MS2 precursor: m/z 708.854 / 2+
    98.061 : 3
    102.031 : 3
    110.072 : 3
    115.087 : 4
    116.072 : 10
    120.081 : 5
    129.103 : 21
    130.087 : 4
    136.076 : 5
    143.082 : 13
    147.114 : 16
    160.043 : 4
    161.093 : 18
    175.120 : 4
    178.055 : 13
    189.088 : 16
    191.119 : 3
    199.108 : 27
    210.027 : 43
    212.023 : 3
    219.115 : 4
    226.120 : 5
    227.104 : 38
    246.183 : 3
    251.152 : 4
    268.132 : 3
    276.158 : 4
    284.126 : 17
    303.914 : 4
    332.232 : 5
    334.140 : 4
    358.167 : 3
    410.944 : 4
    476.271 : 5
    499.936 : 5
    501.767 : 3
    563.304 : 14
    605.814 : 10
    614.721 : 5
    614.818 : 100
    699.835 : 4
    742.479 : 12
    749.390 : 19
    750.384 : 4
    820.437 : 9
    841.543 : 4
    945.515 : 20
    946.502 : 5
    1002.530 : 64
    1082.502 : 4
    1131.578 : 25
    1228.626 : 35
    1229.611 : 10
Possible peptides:
* STPEGPVWSSLEK (prob. 99%)
Modified residues: none
Molecular formula: C63H97N15O22
Share of listed intensity explained: 68%
Fragment ions:
    98.061 : 3 unassigned
    102.031 : 3 unassigned
    110.072 : 3 unassigned
    115.087 : 4 unassigned
    116.072 : 10 unassigned
    120.081 : 5 unassigned
    129.103 : 21 y1-H2O
    130.087 : 4 y1-NH3
    136.076 : 5 unassigned
    143.082 : 13 unassigned
    147.114 : 16 y1
    160.043 : 4 unassigned
    161.093 : 18 a2
    175.120 : 4 unassigned
    178.055 : 13 unassigned
    189.088 : 16 b2
    191.119 : 3 unassigned
    199.108 : 27 int. TP
    210.027 : 43 unassigned
    212.023 : 3 unassigned
    219.115 : 4 unassigned
    226.120 : 5 unassigned
    227.104 : 38 int. PE
    246.183 : 3 unassigned
    251.152 : 4 unassigned
    268.132 : 3 b3-H2O
    276.158 : 4 y2
    284.126 : 17 int. PEG
    303.914 : 4 unassigned
    332.232 : 5 unassigned
    334.140 : 4 unassigned
    358.167 : 3 unassigned
    410.944 : 4 unassigned
    476.271 : 5 y4
    499.936 : 5 unassigned
    501.767 : 3 y9^2+
    563.304 : 14 y5
    605.814 : 10 y11-H2O^2+
    614.721 : 5 unassigned
    614.818 : 100 y11^2+
    699.835 : 4 unassigned
    742.479 : 12 unassigned
    749.390 : 19 y6
    750.384 : 4 unassigned
    820.437 : 9 unassigned
    841.543 : 4 unassigned
    945.515 : 20 y8
    946.502 : 5 unassigned
    1002.530 : 64 y9
    1082.502 : 4 unassigned
    1131.578 : 25 y10
    1228.626 : 35 y11
    1229.611 : 10 unassigned

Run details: Protein cleavage by trypsin. Analysis was carried out on Q Exactive.